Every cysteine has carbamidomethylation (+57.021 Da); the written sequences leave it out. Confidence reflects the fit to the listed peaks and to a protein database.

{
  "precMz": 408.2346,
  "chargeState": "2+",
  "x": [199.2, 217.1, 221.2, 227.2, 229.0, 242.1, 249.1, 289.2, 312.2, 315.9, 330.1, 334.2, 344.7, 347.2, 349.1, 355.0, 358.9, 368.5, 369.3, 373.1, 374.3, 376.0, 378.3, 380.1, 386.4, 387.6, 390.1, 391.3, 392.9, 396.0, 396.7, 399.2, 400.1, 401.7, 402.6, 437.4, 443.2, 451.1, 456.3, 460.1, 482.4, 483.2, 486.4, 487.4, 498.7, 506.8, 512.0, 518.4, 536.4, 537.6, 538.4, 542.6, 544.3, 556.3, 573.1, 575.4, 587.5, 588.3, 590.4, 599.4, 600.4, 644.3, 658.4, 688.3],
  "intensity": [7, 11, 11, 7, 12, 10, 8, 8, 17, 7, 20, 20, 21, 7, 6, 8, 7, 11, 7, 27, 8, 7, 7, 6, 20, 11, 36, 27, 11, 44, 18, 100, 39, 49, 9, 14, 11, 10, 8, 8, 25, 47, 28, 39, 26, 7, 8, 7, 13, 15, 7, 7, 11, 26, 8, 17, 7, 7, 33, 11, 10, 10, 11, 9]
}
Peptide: DTLLTPR
Reliability: 0.85
Competing matches: other (prob. 0.15)
Mods: none
Chemical formula: C35H62N10O12
Error: -0.3 ppm
Matched intensity: 24%
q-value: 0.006
Residues the ladder does not order: D1-T2, P6-R7
Peak identities: b2-18 at 199.2, b2 at 217.1, b3-18 at 312.2, b3 at 330.1, y3 at 373.1, y3 iso1 at 374.3, p-18^2 at 399.2, b4 at 443.2, y4 at 486.4, b5 at 544.3, y5 at 599.4

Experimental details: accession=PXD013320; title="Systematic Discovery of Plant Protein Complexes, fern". The sample derives from Ceratopteris richardii. Experimental condition: run type: fraction series; material: frond extract; extract: native extract, size exclusion chromatography. Cleavage enzyme: trypsin. Spectrometer: Orbitrap Fusion. Fragment m/z values are accurate only to about 0.5.